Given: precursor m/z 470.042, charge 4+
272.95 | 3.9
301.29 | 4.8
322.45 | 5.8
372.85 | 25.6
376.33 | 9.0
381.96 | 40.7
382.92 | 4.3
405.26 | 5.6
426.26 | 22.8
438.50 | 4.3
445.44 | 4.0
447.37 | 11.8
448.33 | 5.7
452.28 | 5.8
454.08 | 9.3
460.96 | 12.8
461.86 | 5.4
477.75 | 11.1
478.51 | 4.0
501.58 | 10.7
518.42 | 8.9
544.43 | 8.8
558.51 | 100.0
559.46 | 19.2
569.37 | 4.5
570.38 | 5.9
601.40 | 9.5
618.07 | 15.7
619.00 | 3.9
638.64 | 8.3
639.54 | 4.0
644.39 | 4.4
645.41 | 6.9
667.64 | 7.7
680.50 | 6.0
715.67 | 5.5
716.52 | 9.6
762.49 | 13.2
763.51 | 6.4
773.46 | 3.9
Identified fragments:
- y1, 376.33
- y2, 447.37
- y3, 518.42
- y5, 762.49
- y5^2, 381.96
- y7^2, 618.07
- y8^2, 667.64
- b3, 544.43
- b6^2, 558.51
- b8^2, 680.50
- y5 isotope, 763.51
Interpretation: [+229.1629]-NSLVDK[+229.1629]PFAAK[+229.1629] (99%)
Molecular formula: C78[13C]12H148N17[15N]3O22
Monoisotopic mass: 1876.1391 Da
Share of listed intensity explained: 50%
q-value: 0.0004
Source protein: Four and a half LIM domains protein 2 (FHL2, Q14192)
Protein positions: 73-83

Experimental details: The sample material stems from Homo sapiens. Recorded for this sample: material: GFP-trap pulldown from cultured cells; treatment: GFP-trap pull-down; method: TMT 10plex, high-pH fractionated, SPS-MS3, Proteome Discoverer result file. The peptides result from digestion with trypsin. Fragmentation | CID. Fragment tolerance: 0.5 m/z.